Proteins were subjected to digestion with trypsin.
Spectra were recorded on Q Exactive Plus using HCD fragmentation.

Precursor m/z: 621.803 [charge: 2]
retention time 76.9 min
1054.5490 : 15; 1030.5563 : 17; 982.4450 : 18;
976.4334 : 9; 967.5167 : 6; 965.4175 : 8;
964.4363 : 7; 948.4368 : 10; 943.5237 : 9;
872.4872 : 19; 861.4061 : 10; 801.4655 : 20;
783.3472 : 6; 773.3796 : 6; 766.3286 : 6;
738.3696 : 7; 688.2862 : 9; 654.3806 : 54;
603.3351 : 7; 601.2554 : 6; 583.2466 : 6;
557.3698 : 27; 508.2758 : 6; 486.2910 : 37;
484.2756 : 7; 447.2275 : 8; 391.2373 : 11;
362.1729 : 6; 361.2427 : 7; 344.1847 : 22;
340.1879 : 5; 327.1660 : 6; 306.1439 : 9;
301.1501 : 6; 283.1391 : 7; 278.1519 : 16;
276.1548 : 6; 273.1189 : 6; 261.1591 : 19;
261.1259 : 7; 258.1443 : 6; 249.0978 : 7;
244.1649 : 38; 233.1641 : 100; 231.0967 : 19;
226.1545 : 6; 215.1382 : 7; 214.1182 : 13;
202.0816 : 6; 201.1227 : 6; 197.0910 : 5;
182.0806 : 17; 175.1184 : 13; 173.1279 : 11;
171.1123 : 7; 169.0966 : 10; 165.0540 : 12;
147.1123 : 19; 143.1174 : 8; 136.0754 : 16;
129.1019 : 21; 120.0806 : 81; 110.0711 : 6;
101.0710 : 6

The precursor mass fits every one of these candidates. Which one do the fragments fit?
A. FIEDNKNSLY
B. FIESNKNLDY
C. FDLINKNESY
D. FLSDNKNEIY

Candidate A: FIEDNKNSLY. Matched ions (b and y): 6 for A, 3 for B, 1 for C and 4 for D.

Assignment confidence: secure
Peaks accounted for:
- imm. F, 120.0806
- imm. Y, 136.0754
- y1+, 182.0806
- a2+, 233.1641
- b2+, 261.1591
- b5-H2O+, 601.2554
- y6+, 738.3696
- b7+, 861.4061
- b8+, 948.4368
- y8-H2O+, 964.4363
- y8-NH3+, 965.4175
- y8+, 982.4450